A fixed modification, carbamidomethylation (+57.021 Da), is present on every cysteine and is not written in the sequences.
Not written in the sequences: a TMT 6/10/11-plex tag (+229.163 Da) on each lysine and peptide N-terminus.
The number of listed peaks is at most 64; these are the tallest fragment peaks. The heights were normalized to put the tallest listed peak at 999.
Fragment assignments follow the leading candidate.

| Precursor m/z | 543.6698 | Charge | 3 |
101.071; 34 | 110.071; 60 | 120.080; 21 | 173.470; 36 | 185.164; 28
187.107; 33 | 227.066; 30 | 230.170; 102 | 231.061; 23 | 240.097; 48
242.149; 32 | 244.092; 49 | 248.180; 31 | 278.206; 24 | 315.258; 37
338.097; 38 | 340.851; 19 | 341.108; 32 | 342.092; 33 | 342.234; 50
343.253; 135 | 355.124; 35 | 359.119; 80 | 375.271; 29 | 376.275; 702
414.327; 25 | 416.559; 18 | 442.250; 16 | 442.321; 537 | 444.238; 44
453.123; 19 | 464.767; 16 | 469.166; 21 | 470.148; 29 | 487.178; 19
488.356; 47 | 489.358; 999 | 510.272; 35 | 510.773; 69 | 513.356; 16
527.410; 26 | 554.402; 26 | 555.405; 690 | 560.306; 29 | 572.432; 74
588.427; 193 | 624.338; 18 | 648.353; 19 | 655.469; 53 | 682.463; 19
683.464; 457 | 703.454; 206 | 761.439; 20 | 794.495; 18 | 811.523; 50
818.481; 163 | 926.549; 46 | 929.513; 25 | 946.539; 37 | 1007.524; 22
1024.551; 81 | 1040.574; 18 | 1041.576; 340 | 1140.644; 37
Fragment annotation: y(1) +K = 376.275, y(2) +I = 489.358, y(3) +V = 588.427, y(4) +D = 703.454, y(5) +D = 818.481, y(6) +Q = 946.539, b(1) +I = 343.253, b(2) +V = 442.321, b(3) +L = 555.405, b(4) +Q = 683.464, b(5) +Q = 811.523, b(6) +D = 926.549, b(7) +D = 1041.576, b(8) +V = 1140.644, y(6)-NH3 = 929.513, y(6)-H2O(2+) = 464.767, b(5)-NH3 = 794.495, b(7)-NH3 = 1024.551, a(1) = 315.258, a(2) = 414.327, a(3) = 527.410, a(4) = 655.469, int(DD) = 231.061, int(LQ) = 242.149, int(QD) = 244.092, int(QDD) = 359.119, int(QQDD) = 487.178, immonium Q = 101.071, cleaved tag = 230.170
Leading candidate: IVLQQDDVIK
Reliability: 0.99
Mods: only the fixed ones; Molecular formula: C68[13C]8H131N15[15N]2O21; Precursor error: -2.4 ppm; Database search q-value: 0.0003; Organism: Chaetomium thermophilum; Neutral mass: 1627.988 Da

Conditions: Species: Thermochaetoides thermophila. Sample conditions: strain: CGMCC 3.17990; material: mycelium; medium: CCM medium; time: 3 days growth; temperature: 30, 50 and 55 °C mixed in one TMT set; fraction: 18. The sample was digested using trypsin. Spectra were acquired by HCD fragmentation; the instrument was Q Exactive Plus.